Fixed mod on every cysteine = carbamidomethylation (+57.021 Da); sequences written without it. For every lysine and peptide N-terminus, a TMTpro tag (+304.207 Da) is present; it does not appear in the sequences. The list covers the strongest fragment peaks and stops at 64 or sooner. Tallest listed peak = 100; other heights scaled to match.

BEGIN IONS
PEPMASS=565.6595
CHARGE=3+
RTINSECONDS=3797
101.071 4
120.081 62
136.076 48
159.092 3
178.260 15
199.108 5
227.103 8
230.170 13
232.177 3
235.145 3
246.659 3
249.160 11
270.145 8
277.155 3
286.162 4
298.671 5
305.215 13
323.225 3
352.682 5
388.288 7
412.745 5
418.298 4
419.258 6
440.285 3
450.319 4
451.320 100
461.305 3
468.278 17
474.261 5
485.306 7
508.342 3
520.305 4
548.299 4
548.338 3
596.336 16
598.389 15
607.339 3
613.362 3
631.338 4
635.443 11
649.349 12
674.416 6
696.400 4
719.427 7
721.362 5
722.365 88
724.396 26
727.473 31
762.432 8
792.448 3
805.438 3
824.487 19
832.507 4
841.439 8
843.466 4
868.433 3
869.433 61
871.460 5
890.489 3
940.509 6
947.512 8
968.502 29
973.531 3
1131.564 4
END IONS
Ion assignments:
* 451.320 = y1 +K
* 727.473 = y3 +YL
* 419.258 = b1 +N
* 520.305 = b2 +T
* 607.339 = b3 +S
* 722.365 = b4 +D
* 869.433 = b5 +F
* 968.502 = b6 +V
* 1131.564 = b7 +Y
* 841.439 = a5
* 940.509 = a6
* 249.160 = int(YL-CO)
* 277.155 = int(YL)
* 120.081 = immonium F
* 136.076 = immonium Y
* 305.215 = cleaved tag
Best hit: NTSDFVYLK
Probability correct: 0.99
Close rivals: none found
Mods: only the fixed ones
Theoretical neutral mass: 1693.9536 Da
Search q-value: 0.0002
Protein: Disks large homolog 1 (Dlg1, Q811D0)
Precursor neutral mass: 1693.957 Da
Order not shown by the fragments: none

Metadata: Organism: Mus musculus. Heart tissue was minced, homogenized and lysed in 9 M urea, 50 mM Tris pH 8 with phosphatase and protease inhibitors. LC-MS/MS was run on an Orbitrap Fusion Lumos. Recorded for this sample: material: heart. Proteolysis was carried out with trypsin. Instrument = Orbitrap Fusion Lumos; fragmentation = HCD.